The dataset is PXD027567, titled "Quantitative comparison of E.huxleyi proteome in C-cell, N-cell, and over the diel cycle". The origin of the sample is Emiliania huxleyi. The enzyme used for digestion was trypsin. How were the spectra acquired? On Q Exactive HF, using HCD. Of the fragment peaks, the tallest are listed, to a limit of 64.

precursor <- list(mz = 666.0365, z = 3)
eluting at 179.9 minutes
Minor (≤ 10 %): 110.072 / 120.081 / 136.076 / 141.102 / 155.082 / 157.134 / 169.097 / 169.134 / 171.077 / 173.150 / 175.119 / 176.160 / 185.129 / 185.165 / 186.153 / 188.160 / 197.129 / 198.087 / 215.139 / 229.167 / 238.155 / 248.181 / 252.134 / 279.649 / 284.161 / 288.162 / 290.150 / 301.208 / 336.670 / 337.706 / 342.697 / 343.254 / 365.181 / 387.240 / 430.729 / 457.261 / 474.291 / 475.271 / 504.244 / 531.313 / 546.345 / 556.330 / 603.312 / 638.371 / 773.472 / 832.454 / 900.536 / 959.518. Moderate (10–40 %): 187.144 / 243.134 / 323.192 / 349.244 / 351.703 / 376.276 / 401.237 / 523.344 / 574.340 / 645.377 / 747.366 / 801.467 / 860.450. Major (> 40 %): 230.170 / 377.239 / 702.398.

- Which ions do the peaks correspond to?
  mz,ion
376.276,y1 +K(tmt)
523.344,y2 +F
638.371,y3 +D
504.244,b2 +(tmt)-C(cam)N
603.312,b3 +V
747.366,b5 +SG
860.450,b6 +L
959.518,b7 +V
832.454,a6
120.081,imm. F
230.170,tag ion

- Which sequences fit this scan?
  (tmt)-C(cam)NVSGLVLAGSADFK(tmt)
Match confidence: 99%